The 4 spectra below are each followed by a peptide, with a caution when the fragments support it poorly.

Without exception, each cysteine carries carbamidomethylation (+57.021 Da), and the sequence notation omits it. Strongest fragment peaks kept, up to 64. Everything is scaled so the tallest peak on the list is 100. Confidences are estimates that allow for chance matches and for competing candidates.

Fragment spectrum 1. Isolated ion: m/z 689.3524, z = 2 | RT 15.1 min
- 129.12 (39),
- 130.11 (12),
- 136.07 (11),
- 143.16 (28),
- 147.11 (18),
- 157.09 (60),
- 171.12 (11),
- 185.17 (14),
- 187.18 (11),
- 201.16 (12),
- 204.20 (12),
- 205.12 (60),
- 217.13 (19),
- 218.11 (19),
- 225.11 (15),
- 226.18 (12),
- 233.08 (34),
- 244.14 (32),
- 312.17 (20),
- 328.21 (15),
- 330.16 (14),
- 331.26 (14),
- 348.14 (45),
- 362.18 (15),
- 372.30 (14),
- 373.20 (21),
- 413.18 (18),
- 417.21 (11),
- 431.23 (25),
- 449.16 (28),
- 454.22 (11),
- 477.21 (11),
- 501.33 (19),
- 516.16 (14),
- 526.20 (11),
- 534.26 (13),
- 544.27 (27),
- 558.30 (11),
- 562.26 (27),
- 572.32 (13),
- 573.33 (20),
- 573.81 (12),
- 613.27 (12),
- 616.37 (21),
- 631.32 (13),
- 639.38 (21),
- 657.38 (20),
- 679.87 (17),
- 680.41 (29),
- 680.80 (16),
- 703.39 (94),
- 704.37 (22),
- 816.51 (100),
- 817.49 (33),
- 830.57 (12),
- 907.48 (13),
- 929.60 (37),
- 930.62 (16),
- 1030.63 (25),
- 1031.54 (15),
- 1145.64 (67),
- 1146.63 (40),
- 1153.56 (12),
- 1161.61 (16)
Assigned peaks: 147.11 y1 +K; 244.14 y2 +P; 372.30 y3 +K; 501.33 y4 +E; 616.37 y5 +D; 703.39 y6 +S; 816.51 y7 +I; 929.60 y8 +L; 1030.63 y9 +T; 1145.64 y10 +D; 573.33 y10²⁺; 233.08 b2 +TM; 348.14 b3 +D; 449.16 b4 +T; 562.26 b5 +L; 129.12 y1-H2O; 330.16 b3-H2O; 431.23 b4-H2O; 544.27 b5-H2O; 657.38 b6-H2O; 205.12 a2; 534.26 a5; 680.41 precursor-H2O²⁺; 704.37 y6 13C; 817.49 y7 13C; 930.62 y8 13C; 1031.54 y9 13C; 1146.63 y10 13C
Match: TMDTLISDEKPK (confidence 0.99)
Chemical formula: C58H100N14O22S; Precursor error: +3.3 ppm; Backbone bonds with an ion: 10 of 11; Protein: Methionine synthase (Nmar_1267, A9A1I4); Position in protein: 548-559

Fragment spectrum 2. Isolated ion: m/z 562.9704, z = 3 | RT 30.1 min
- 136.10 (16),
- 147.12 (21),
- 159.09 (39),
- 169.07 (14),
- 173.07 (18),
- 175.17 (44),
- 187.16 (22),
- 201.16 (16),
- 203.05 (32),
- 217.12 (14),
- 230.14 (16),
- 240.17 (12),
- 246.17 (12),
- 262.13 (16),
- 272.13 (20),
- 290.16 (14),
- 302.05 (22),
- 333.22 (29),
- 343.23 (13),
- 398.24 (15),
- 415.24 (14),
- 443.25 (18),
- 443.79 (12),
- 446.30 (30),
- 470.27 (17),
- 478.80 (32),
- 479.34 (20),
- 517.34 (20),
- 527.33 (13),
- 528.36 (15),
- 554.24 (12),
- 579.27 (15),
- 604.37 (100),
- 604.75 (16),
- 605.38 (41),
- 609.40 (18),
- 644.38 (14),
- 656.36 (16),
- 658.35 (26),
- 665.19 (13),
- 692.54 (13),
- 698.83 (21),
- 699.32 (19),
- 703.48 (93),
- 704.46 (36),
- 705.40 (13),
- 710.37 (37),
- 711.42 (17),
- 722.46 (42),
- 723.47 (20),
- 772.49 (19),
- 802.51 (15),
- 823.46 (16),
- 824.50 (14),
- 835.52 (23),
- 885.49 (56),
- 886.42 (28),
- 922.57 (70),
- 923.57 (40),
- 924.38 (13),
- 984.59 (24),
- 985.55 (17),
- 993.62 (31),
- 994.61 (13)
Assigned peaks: 147.12 y1 +K; 262.13 y2 +D; 333.22 y3 +A; 446.30 y4 +I; 517.34 y5 +A; 604.37 y6 +S; 703.48 y7 +V; 802.51 y8 +V; 527.33 b5; 656.36 b6 +E; 885.49 b8 +ND; 443.25 b8²⁺; 984.59 b9 +V; 704.46 y7 13C; 886.42 b8 13C; 985.55 b9 13C
Match: LKDGIENDVVSAIADK (confidence 0.99)
Chemical formula: C72H123N19O27; Precursor error: +3.4 ppm; Backbone bonds with an ion: 10 of 15; Protein: Methionine synthase (Nmar_1267, A9A1I4); Position in protein: 329-344

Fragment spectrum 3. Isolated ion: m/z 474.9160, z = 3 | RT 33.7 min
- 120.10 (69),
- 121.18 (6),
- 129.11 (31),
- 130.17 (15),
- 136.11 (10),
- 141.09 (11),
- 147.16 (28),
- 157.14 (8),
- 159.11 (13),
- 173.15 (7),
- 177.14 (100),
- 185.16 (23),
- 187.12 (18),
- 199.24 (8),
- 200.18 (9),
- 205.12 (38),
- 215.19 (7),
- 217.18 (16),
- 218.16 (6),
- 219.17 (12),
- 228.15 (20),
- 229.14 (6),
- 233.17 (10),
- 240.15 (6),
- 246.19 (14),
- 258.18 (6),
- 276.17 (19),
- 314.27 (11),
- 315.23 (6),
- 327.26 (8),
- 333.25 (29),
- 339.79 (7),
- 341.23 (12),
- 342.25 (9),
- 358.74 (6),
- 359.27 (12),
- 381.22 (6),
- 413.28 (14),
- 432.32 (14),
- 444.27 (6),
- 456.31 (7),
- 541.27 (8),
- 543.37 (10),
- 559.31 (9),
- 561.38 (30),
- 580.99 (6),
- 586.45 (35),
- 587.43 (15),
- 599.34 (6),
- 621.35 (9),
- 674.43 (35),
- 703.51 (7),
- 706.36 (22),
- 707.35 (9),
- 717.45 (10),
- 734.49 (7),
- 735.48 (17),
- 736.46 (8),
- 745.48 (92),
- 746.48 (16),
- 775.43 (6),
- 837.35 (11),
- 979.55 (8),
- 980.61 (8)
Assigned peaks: 147.16 y1 +K; 246.19 y2 +V; 359.27 y3 +L; 586.45 y5 +LN; 717.45 y6 +M; 979.55 y8 +DF; 413.28 y10³⁺ +EK; 187.12 b2 +AD; 444.27 b4 +EK; 559.31 b5 +D; 706.36 b6 +F; 837.35 b7 +M; 129.11 y1-H2O; 341.23 y3-H2O; 456.31 y4-NH3; 541.27 b5-H2O; 159.11 a2; 120.10 immonium F; 587.43 y5 13C; 707.35 b6 13C
Match: ADEKDFMLNLVK (confidence 0.99)
Chemical formula: C63H103N15O20S; Precursor error: +2.6 ppm; Backbone bonds with an ion: 8 of 11; Protein: Methionine synthase (Nmar_1267, A9A1I4); Position in protein: 73-84

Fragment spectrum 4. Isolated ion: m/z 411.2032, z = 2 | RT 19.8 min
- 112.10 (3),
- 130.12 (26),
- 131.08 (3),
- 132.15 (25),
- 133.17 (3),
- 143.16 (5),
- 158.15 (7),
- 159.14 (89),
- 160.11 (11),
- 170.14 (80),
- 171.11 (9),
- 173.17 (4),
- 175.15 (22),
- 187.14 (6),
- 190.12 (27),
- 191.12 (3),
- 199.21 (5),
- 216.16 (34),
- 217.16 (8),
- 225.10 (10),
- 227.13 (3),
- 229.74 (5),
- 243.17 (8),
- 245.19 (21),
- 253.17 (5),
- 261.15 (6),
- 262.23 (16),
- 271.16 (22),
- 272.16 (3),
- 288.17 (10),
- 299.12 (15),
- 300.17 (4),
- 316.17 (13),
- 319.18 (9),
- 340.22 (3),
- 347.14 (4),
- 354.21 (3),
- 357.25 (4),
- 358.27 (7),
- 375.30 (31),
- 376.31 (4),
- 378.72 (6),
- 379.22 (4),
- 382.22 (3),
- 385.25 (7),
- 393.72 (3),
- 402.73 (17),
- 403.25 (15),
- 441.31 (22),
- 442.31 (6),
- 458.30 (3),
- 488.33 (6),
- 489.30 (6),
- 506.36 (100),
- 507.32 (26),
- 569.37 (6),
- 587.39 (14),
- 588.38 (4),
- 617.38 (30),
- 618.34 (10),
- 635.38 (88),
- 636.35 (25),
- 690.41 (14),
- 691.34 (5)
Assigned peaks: 506.36 y5; 316.17 b3 +EEG; 403.25 b4 +S; 130.12 y1-NH3; 187.14 y2-NH3; 488.33 y5-H2O; 385.25 b4-H2O; 288.17 a3; 507.32 y5 13C
Match: EEGSSKGK (confidence 0.60) / EGESSKGK (confidence 0.15) / something unlisted (confidence 0.25)

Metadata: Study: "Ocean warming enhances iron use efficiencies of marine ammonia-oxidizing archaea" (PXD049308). Sample source (organism): Nitrosopumilus maritimus SCM1. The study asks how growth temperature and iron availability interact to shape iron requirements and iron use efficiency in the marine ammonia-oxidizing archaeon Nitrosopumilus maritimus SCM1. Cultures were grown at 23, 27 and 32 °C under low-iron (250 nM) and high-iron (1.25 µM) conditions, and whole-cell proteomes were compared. Enzyme used for proteolysis: trypsin. The measurements were made on Orbitrap Fusion. Fragments were measured at unit resolution, so match them within 0.5 m/z.